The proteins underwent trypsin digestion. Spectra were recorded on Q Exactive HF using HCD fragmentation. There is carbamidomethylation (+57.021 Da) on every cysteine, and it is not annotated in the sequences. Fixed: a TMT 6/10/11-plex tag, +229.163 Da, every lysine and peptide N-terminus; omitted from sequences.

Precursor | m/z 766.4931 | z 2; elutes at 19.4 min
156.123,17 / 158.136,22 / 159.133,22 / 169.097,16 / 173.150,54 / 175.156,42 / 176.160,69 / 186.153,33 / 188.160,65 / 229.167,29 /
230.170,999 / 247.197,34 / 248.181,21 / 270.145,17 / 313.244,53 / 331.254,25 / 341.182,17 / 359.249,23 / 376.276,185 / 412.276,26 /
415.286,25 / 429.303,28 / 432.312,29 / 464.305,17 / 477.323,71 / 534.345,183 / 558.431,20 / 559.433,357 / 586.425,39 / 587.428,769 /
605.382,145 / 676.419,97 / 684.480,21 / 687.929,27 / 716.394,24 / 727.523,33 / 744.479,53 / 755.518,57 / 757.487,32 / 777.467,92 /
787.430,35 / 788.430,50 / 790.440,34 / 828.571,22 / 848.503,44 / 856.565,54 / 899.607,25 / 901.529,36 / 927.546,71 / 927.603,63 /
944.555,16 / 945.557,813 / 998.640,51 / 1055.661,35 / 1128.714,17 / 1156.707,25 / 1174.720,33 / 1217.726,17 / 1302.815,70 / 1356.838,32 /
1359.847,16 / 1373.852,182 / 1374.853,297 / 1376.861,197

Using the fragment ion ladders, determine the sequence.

The uncharged mass of the precursor at m/z 766.4931 (2+) is 1530.972 Da.

y fragments, read from the C-terminus, starting with one water and one proton (19.018):
y1 376.276: +357.258 = K(+229.16)
y2 477.323: +101.047 = T
y3 534.345: +57.022 = G
y4 605.382: +71.037 = A
y5 676.419: +71.037 = A
y6 777.467: +101.048 = T
y7 848.503: +71.036 = A
y8 945.557: +97.054 = P
MH+ minus the last y ion: 586.42 = K(+229.16) with the terminal +229.16

In the b series, reading runs from the N-terminus and begins at a proton (1.007):
b1 587.428: +586.421 = K(+229.16) with the terminal +229.16
b2 684.480: +97.052 = P
b3 755.518: +71.038 = A
b4 856.565: +101.047 = T
b5 927.603: +71.038 = A
b6 998.640: +71.037 = A
b7 1055.661: +57.021 = G
b8 1156.707: +101.046 = T
Gap between the last b ion and the whole peptide (MH+, less water): 357.26 = K(+229.16)

The peptide comes out as KPATAAGTK, calculated mass 1530.970 Da.

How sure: secure
Fragment matches: 230.170 tag ion, 945.557 y8, 587.428 b1, 559.433 a1, 376.276 y1, 534.345 y3, 605.382 y4, 676.419 y5, 777.467 y6, 477.323 y2, 927.546 y8-H2O, 927.603 b5, 755.518 b3, 856.565 b4, 998.640 b6, 848.503 y7, 1055.661 b7, 727.523 a3, 757.487 parent-H2O^2, 1156.707 b8, 899.607 a5, 359.249 y1-NH3, 828.571 a4, 684.480 b2, 464.305 b5^2, 341.182 PATA internal, 1128.714 a8, 270.145 PAT internal, 169.097 PA internal